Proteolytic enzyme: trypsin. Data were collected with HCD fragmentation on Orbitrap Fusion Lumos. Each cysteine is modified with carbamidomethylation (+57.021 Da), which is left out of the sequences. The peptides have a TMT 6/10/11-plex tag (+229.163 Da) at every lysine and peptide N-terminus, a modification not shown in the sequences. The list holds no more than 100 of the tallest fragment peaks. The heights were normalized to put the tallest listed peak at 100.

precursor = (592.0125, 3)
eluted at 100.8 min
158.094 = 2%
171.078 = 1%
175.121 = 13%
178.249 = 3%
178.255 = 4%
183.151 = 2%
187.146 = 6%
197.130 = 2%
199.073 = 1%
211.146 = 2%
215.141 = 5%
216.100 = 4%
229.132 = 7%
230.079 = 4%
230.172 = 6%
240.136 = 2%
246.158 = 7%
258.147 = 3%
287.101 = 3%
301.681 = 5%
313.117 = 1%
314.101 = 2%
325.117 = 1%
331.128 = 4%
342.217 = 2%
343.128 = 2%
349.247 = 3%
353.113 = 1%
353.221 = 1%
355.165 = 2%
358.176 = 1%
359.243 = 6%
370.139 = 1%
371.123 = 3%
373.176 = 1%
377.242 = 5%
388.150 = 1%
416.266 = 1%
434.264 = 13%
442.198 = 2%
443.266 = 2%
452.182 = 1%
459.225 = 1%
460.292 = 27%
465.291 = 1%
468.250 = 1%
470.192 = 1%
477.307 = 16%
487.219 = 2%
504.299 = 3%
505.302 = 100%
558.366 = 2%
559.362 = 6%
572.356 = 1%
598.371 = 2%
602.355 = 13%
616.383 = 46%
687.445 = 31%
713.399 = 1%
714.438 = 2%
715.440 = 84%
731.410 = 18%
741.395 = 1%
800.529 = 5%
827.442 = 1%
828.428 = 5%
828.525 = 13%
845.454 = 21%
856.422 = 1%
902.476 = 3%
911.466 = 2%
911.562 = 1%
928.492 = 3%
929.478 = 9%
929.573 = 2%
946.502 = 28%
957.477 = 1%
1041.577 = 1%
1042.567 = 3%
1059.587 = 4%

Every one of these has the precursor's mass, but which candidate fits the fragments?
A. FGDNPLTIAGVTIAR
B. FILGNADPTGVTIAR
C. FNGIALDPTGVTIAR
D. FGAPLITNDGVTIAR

D fits best.

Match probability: 0.99
Fragment assignments:
175.12,y1
246.16,y2
359.24,y3
460.29,y4
559.36,y5
616.38,y6
731.41,y7
845.45,y8
946.50,y9
1059.59,y10
377.24,b1
434.26,b2
505.30,b3
602.36,b4
715.44,b5
828.53,b6
929.57,b7
158.09,y1-NH3
229.13,y2-NH3
342.22,y3-NH3
443.27,y4-NH3
598.37,y6-H2O
713.40,y7-H2O
827.44,y8-H2O
828.43,y8-NH3
928.49,y9-H2O
929.48,y9-NH3
1041.58,y10-H2O
1042.57,y10-NH3
911.56,b7-H2O
349.25,a1
477.31,a3
687.45,a5
800.53,a6
183.15,internal-PL-CO
187.15,internal-IT-CO
197.13,internal-IT-H2O
211.15,internal-PL
215.14,internal-IT
216.10,internal-TN
230.08,internal-ND
240.14,internal-GVT-H2O
258.15,internal-GVT
287.10,internal-NDG
313.12,internal-TND-H2O
331.13,internal-TND
373.18,internal-DGVT
388.15,internal-TNDG
230.17,intact tag